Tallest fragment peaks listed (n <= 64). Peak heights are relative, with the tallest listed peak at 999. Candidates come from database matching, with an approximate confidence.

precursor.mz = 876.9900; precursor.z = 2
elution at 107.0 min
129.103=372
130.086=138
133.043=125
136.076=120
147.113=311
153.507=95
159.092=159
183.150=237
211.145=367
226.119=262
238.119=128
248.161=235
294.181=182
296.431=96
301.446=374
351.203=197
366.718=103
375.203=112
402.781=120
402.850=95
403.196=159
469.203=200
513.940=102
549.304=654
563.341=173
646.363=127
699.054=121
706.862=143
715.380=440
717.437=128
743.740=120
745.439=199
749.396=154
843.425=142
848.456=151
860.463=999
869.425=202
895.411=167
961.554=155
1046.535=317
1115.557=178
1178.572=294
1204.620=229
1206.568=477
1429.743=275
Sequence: LPLPQNEIVADTTLTK
Certainty: 0.99
Chemical formula: C78H133N19O26; Explained intensity: 37%; Protein: Echinoderm microtubule-associated protein-like 4 (EML4, A0A8D1LSN3); Protein positions: 882-897; Organism: Sus scrofa; Neutral mass: 1751.965 Da
Peak assignments: 715.380 is y13 2+, 129.103 is y1-H2O, 211.145 is b2, 147.113 is y1, 1429.743 is y13, 183.150 is a2, 248.161 is y2, 1204.620 is y11, 469.203 is internal PQNE, 563.341 is y5, 961.554 is y9, 749.396 is y7, 848.456 is y8, 706.862 is y13-NH3 2+, 130.086 is y1-NH3, 646.363 is b6-NH3
Another precursor seems to contribute: RTIQFVDWC[Carbamidomethyl]PTGFK [z=2] - 294.181 is y2, 351.203 is y3, 549.304 is y5, 745.439 is b6, 860.463 is b7, 895.411 is y7, 1046.535 is b8, 1206.568 is b9

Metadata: The biological material was derived from Sus scrofa domesticus. Peptides were produced with trypsin as the protease. Note that the data were acquired on Q Exactive HF with HCD fragmentation.